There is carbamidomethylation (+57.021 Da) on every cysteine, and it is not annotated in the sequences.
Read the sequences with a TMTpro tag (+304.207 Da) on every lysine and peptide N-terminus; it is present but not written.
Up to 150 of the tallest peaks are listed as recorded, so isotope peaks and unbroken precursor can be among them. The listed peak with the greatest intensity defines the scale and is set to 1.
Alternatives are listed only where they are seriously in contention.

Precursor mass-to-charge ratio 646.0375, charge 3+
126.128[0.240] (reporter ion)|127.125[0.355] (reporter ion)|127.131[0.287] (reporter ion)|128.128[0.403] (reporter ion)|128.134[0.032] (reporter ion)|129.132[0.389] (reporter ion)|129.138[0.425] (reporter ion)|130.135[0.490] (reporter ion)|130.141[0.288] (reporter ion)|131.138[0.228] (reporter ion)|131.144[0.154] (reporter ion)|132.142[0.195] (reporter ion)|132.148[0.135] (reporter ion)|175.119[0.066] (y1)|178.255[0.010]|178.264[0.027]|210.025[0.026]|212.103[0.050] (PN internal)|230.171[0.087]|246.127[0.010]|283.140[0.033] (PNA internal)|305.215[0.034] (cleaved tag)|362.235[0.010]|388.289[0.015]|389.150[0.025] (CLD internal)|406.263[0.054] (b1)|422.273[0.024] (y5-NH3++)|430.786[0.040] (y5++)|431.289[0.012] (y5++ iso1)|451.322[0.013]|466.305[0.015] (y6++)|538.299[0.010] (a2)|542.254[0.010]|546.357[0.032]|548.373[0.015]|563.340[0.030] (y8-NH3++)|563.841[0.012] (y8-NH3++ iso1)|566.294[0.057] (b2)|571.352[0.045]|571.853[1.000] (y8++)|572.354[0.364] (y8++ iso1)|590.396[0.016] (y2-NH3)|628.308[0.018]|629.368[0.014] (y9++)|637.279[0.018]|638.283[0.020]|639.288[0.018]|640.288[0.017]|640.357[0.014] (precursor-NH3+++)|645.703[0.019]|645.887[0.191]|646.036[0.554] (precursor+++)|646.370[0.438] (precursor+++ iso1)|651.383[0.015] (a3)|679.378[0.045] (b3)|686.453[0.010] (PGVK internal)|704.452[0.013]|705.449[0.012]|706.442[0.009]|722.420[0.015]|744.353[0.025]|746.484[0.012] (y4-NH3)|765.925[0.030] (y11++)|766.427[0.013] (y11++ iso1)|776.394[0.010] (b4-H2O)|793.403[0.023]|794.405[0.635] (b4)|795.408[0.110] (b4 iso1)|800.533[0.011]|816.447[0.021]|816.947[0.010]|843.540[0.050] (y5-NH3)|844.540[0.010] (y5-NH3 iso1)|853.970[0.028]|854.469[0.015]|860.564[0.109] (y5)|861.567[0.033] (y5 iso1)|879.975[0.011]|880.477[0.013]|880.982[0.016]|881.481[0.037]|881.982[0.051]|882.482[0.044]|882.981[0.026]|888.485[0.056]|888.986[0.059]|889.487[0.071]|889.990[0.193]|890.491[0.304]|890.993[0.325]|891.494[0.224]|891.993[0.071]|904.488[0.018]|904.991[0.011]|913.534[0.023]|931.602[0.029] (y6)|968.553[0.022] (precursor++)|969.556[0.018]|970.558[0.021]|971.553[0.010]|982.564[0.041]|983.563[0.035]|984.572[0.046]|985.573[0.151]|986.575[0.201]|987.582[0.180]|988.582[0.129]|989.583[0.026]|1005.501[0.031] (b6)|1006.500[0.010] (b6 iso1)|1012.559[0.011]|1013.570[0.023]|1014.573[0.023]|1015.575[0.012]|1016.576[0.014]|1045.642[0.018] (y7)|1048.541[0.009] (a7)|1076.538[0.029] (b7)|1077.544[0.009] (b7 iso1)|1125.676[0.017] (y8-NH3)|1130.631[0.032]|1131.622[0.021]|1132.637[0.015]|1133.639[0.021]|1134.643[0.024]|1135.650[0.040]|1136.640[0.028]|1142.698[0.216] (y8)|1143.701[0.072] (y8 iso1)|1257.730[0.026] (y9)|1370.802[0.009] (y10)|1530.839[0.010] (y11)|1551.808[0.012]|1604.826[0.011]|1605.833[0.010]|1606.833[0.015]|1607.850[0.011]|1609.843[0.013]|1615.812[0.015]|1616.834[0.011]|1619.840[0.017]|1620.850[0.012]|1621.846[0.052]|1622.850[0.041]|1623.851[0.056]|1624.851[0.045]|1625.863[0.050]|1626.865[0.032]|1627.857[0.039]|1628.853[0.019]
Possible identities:
  TCLDPNAPGVKR (prob. 99%)
Molecular formula: C71[13C]14H144N20[15N]4O24S | Calculated mass: 1935.0857 Da | Matched intensity: 67% | Organism: Mus musculus | Precursor neutral mass: 1935.091 Da | Residues whose order the peaks leave open: P8-K11

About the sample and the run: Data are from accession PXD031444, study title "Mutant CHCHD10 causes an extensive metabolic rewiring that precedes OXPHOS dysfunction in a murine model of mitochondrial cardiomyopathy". The sample was sourced from Mus musculus. Sample details: material: heart. The digesting enzyme was trypsin. Instrument: Orbitrap Fusion Lumos, HCD.